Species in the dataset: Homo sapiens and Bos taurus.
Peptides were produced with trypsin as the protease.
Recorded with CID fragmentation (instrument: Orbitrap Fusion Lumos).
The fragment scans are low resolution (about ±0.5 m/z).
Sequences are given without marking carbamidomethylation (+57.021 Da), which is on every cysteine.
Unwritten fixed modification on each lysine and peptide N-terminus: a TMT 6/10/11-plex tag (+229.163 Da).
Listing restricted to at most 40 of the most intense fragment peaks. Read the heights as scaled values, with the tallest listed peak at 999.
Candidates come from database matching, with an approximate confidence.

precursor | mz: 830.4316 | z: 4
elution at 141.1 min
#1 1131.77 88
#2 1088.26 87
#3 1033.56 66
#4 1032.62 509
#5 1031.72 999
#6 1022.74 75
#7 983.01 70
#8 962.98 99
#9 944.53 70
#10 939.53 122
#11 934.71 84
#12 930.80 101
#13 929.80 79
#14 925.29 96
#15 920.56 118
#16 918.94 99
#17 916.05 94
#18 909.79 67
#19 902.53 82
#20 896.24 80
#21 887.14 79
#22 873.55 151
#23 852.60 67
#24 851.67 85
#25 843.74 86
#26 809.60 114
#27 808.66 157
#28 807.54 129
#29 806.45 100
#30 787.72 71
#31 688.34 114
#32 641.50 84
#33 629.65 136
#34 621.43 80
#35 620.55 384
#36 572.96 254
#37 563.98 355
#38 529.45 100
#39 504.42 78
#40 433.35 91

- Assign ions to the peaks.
  y2 +GK	433.35
y3 +A	504.42
y4 +H	641.50
y14(2+)	909.79
y15(2+) +F	983.01
y16(2+) +P	1031.72
y16(3+)	688.34
y17(2+) +L	1088.26
y18(2+) +S	1131.77
b6	920.56
b7(2+) +H	529.45
b8(2+) +S	572.96
b9(2+) +L	629.65
b14(2+)	929.80
b22(3+)	939.53
b23(3+) +A	962.98
y16-H2O(2+)	1022.74
b6-H2O	902.53
b8-H2O(2+)	563.98

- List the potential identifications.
  VDEFVTHSLPFDQINEAFDLMHAGK - 90%

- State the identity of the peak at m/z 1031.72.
  For m/z 1031.72, the assignment is y16(2+): the last 16 residues (PFDQINEAFDLMHAGK), charge 2+.

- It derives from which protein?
  Alcohol dehydrogenase class-3 (ADH5, Q3ZC42, Bos taurus), residues 342 to 366.

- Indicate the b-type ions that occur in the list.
  b6, b7, b8, b9, b14, b22 and b23.